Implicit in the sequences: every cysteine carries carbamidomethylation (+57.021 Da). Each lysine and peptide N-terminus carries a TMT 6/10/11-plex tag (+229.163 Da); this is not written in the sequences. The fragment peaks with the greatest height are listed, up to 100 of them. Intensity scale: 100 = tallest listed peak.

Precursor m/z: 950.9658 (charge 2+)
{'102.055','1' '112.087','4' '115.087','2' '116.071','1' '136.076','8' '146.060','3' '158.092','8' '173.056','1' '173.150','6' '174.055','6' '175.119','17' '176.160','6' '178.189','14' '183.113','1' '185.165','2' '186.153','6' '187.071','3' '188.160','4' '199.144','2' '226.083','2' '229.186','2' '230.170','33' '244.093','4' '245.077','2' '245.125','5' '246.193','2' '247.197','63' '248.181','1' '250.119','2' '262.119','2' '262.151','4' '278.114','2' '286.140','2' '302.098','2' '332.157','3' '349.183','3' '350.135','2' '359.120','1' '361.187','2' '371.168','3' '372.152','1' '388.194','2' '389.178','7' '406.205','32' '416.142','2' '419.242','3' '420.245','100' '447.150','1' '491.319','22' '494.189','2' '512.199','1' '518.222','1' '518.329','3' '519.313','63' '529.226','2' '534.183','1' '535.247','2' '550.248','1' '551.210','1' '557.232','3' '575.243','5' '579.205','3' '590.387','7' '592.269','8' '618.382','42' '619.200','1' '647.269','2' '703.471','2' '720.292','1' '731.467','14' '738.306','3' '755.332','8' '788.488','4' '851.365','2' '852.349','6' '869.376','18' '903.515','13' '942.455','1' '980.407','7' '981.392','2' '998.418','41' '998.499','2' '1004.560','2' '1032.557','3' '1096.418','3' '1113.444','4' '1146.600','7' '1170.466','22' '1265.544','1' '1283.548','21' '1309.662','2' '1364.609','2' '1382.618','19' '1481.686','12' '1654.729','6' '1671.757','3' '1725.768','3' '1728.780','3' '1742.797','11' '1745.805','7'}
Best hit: W[+3.9949]VVIGDENYGEGSSR, fairly high, 90%
Chemical formula: C79[13C]4H126N21[15N]O29
Monoisotopic mass: 1899.9166 Da
Error: +0.3 ppm
Matched intensity: 77%
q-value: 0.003
Protein: Aconitate hydratase, mitochondrial (ACO2, Q99798)
Location: 657-671
Observed mass: 1899.917 Da
Annotation: 420.245 [b1] | 519.313 [b2] | 618.382 [b3] | 998.418 [y9] | 230.170 [tag ion] | 406.205 [y4] | 1170.466 [y11] | 491.319 [a2] | 1283.548 [y12] | 1382.618 [y13] | 869.376 [y8] | 175.119 [y1] | 731.467 [b4] | 903.515 [b6] | 1481.686 [y14] | 136.076 [Imm-Y] | 592.269 [y6] | 755.332 [y7] | 158.092 [y1-17] | 389.178 [y4-17] | 590.387 [a3] | 1146.600 [b8] | 980.407 [y9-18] | 852.349 [y8-17] | 575.243 [y6-17] | 245.125 [y2-17] | 262.151 [y2] | 1113.444 [y10] | 244.093 [internal EN] | 788.488 [b5] | 112.087 [Imm-R-17] | 332.157 [y3-17] | 738.306 [y7-17] | 349.183 [y3] | 557.232 [y10(2+)] | 187.071 [internal GE] | 1032.557 [b7] | 1096.418 [y10-17] | 278.114 [internal NY] | 1004.560 [a7] | 250.119 [internal NY-28] | 199.144 [internal VV] | 703.471 [a4] | 416.142 [internal GDEN] | 226.083 [internal EN-18] | 1364.609 [y13-18] | 286.140 [internal IGD] | 245.077 [internal DE] | 388.194 [y4-18] | 302.098 [internal GDE] | 350.135 [internal YGE] | 851.365 [y8-18] | 1309.662 [b9] | 981.392 [y9-17] | 535.247 [y5] | 359.120 [internal DEN] | 102.055 [Imm-E] | 173.056 [internal GD] | 1265.544 [y12-18] | 518.222 [y5-17] | 942.455 [parent-17(2+)]

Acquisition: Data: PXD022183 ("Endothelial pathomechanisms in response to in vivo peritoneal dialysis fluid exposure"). Species sampled: Homo sapiens. The study examines how exposure to conventional glucose-based peritoneal dialysis fluid changes the proteome of peritoneal vascular endothelium. Omental arterioles were micro-dissected from biopsies of children on peritoneal dialysis and of age-matched controls with normal renal function, then compared by TMT multiplexed proteomics; a parallel in vitro endothelial cell model tested dialysis fluid with and without alanyl-glutamine. Digestion protease: trypsin. Fragmentation: HCD; instrument: Q Exactive.